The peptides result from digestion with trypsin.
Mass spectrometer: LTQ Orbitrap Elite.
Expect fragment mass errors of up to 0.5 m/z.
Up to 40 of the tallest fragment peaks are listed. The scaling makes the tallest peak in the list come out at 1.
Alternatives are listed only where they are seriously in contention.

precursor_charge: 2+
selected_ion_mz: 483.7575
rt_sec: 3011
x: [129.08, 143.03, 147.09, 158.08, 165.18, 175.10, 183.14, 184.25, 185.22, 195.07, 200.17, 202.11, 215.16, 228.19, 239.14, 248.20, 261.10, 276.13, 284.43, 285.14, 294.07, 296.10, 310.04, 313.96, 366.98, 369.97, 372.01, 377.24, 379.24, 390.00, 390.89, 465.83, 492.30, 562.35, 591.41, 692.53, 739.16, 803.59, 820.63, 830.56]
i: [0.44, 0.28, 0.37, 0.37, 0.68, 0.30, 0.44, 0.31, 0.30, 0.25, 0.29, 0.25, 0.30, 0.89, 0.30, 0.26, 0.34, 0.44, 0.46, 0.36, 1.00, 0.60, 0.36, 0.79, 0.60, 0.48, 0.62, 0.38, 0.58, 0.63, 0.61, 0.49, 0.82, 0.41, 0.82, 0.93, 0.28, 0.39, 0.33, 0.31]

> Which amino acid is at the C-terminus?
Lysine (K).

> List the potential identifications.
LNLANFM[Oxidation]K, probability 90%

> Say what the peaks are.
[(147.09, "y1"), (294.07, "y2"), (313.96, "y5^2"), (739.16, "y6"), (228.19, "b2"), (129.08, "y1-18"), (276.13, "y2-18"), (200.17, "a2")]

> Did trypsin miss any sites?
No missed sites.

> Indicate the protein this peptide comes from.
Dihydrolipoyl dehydrogenase (FOXG_08155, A0A0J9V4A5), residues 119 to 126.

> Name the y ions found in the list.
y1, y2, y5 and y6.

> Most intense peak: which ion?
Peak m/z 294.07 -> y2: the last 2 residues (MK), charge 1+.